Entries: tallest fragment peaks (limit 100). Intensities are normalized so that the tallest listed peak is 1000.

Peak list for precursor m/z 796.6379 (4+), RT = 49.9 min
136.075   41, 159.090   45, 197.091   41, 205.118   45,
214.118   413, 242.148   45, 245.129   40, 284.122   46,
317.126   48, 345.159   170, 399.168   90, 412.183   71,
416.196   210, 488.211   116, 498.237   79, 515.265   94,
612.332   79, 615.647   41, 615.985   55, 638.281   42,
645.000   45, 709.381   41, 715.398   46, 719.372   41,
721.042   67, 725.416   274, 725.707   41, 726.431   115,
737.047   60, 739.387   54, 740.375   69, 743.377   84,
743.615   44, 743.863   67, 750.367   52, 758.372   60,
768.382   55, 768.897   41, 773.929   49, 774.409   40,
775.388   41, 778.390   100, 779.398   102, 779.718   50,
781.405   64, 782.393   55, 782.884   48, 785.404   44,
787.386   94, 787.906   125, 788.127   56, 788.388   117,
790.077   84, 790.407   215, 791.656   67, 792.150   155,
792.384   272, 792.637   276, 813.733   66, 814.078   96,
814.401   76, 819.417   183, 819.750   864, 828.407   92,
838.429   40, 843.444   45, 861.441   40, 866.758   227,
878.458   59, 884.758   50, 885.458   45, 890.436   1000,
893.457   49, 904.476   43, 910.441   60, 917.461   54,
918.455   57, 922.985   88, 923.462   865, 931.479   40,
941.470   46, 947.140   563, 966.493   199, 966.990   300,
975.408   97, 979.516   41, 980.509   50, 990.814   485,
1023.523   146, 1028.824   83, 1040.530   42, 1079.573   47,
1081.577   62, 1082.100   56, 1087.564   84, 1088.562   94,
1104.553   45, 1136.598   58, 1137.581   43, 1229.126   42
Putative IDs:
  VNMAVADFSAMSPRDLYATINHNVYEVR	90%
Modifications: none
Elemental formula: C139H215N39O43S2
Measured neutral mass: 3182.522 Da
Residues the ladder does not order: F8-S9, A10-S12, P13-H22, N23-R28
Matched peaks: 779.398 (y6), 980.509 (y16 2+), 750.367 (y19 3+ +AMS), 828.407 (y21 3+ +FS), 866.758 (y22 3+ +D), 890.436 (y23 3+ +A), 923.462 (y24 3+ +V), 947.140 (y25 3+ +A), 990.814 (y26 3+ +M), 1028.824 (y27 3+ +N), 214.118 (b2 +VN), 345.159 (b3 +M), 416.196 (b4 +A), 515.265 (b5 +V), 787.906 (y13-NH3 2+), 922.985 (y15-H2O 2+), 197.091 (b2-NH3), 399.168 (b4-NH3), 498.237 (b5-NH3), 792.150 (precursor-H2O 4+), 792.384 (precursor-NH3 4+), 242.148 (internal-AVA), 317.126 (internal-NMA), 136.075 (Y immonium), 792.637 (precursor-NH3 4+ 13C)

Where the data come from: Conditions of this sample: run type: standard. Precursors were fragmented using HCD. Origin: chemical peptide synthesis.